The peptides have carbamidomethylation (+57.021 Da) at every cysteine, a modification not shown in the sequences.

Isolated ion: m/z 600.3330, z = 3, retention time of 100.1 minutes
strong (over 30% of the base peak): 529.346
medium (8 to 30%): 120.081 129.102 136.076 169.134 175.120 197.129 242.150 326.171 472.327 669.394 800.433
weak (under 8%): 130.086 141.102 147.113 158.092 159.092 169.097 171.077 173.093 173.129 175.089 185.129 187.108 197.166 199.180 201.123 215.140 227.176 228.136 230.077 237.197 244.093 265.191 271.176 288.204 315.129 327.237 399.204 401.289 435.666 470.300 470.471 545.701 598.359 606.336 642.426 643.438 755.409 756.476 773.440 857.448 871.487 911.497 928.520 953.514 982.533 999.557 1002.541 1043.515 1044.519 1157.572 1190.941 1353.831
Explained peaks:
- 175.12: y1+
- 288.20: y2+
- 401.29: y3+
- 472.33: y4+
- 529.35: y5+
- 642.43: y6+
- 756.48: y7+
- 928.52: y9+
- 999.56: y10+
- 470.30: b4+
- 598.36: b5+
- 669.39: b6+
- 800.43: b7+
- 871.49: b8+
- 1043.52: b10+
- 1157.57: b11+
- 158.09: y1-NH3+
- 271.18: y2-NH3+
- 911.50: y9-NH3+
- 982.53: y10-NH3+
- 169.13: b3-H2O++
- 185.13: int AL
- 199.18: int LL-CO
- 227.18: int LL
- 228.14: int NI
- 230.08: int DN
- 242.15: int IGA
- 244.09: int DQ
- 315.13: int DQA
- 1044.52: b10+ M+1
Peptide call: KLLDQAMAGDNIGALLR (confident, 99%)
Cleavages seen: 12 of 16
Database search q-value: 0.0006
Order not fixed by the main ion series: K1-D4, G9-D10

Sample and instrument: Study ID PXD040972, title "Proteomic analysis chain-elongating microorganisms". Sample details: organism: Clostridium kluyveri-dominated enrichment culture; material: cell pellet; medium: mineral medium. The digestion used trypsin. Instrument and fragmentation method: Q Exactive, HCD.